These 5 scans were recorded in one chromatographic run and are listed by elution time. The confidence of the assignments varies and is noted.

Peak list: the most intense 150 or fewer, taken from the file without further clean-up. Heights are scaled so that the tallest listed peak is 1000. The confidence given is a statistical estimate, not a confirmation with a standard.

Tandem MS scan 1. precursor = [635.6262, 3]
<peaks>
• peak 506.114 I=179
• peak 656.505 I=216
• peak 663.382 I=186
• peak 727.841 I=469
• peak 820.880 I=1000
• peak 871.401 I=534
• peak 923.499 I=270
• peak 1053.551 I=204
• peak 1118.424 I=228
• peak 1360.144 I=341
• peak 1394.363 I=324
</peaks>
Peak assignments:
923.499 y8
727.841 y13 2+
820.880 y15 2+ +GE
871.401 y16 2+ +T
Candidates:
  YTGEGESEEAK[Methyl]EGMFVK (prob. 15%)
  YTGEGESEEAKE[Methyl]GMFVK (prob. 15%)
The fragments leave the site open.

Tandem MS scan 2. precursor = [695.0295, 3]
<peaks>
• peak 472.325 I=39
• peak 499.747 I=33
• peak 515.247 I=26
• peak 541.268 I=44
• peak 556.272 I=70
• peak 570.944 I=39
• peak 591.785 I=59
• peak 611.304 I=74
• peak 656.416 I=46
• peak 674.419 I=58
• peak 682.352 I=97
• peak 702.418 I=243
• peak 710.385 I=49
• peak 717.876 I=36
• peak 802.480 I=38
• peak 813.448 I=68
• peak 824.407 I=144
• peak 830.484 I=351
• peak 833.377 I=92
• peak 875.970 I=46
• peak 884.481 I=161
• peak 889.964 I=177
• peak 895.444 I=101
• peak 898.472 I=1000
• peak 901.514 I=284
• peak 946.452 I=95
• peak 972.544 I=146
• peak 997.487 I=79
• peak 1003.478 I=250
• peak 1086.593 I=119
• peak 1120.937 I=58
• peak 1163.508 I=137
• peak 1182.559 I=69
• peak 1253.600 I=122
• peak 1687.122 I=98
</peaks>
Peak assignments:
472.325 y4
702.418 y6 +T[Formyl]T
830.484 y7 +Q
901.514 y8 +A
972.544 y9 +A
1086.593 y10 +N
898.472 y17 2+
997.487 b9
556.272 b10 2+ +N
1182.559 b11 +A
591.785 b11 2+
1253.600 b12 +A
813.448 y7-NH3
884.481 y8-NH3
889.964 y17-NH3 2+
946.452 b18-NH3 2+
Candidates:
  TWGGRPENVNAAQT[Formyl]TLLAR (prob. 20%)
  TWGGRPENVNAAQTT[Formyl]LLAR (prob. 20%)
The fragments leave the site open.

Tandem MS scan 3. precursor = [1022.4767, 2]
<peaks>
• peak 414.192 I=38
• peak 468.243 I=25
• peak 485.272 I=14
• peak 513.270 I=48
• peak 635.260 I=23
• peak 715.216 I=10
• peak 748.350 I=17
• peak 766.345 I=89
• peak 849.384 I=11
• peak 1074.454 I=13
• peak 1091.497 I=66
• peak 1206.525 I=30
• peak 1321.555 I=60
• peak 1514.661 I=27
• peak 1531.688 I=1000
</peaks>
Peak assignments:
635.260 y5
748.350 y6 +I
849.384 y7 +T
1091.497 y9 +NQ
1206.525 y10 +D
1321.555 y11 +D
1531.688 y13 +PL
766.345 y13 2+
414.192 b4
513.270 b5 +V
1074.454 y9-NH3
1514.661 y13-NH3
485.272 a5
Candidates:
  ADLNVPLDDNQTIT[Formyl]DDTR (prob. 20%)
  ADLNVPLDDNQTITDDT[Formyl]R (prob. 20%)
The fragments leave the site open.

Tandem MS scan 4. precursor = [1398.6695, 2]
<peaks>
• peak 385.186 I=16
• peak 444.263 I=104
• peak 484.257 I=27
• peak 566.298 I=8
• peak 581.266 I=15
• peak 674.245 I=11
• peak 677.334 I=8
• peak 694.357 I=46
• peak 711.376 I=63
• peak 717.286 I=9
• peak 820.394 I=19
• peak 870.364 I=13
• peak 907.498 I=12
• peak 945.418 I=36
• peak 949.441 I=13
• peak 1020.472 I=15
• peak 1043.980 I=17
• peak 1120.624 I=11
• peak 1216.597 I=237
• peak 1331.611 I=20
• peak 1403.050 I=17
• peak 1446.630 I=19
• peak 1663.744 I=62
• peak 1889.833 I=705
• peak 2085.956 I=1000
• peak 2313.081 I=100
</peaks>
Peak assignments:
444.263 y4
820.394 y7 +NFD
949.441 y8 +E
1020.472 y9 +A
1216.597 y11 +PV
1331.611 y12 +D
1663.744 y15 +GC[Propionamide]T
1889.833 y17 +PE
945.418 y17 2+
2085.956 y19 +PV
2313.081 y21 +NL
385.186 b4
484.257 b5 +V
711.376 b7 +NL
907.498 b9 +PV
581.266 b6-NH3
694.357 b7-NH3
674.245 internal-PEGC[Propionamide]TD
Candidates:
  GAQQVNLPVPEGC[Propionamide]TDPVAENFDPTAR (prob. 40%)

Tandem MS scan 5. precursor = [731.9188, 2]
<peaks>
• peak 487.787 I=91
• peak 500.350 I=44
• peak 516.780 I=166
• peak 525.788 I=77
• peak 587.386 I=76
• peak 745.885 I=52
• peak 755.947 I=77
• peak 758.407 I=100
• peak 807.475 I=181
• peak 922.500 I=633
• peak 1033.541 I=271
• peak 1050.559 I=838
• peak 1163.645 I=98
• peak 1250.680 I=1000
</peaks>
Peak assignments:
500.350 y4
587.386 y5 +S
807.475 y7 +GY
922.500 y8 +N[Deamidated]
1050.559 y9 +Q
525.788 y9 2+
1163.645 y10 +I
1250.680 y11 +S
1033.541 y9-NH3
516.780 y9-H2O 2+
Candidates:
  IVSIQN[Deamidated]GYSLLVR (prob. 99%)
Monoisotopic mass: 1461.8191 Da

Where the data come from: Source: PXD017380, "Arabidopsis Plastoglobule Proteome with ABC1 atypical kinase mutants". This one is from Arabidopsis thaliana. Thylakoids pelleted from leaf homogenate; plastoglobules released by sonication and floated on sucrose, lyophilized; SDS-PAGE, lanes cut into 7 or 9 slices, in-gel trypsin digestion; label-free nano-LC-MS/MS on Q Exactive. Experimental condition: strain: Col-0; time: 2.5 weeks growth; medium: soil, 16 hour photoperiod. Protein cleavage by trypsin. Instrument used: Q Exactive.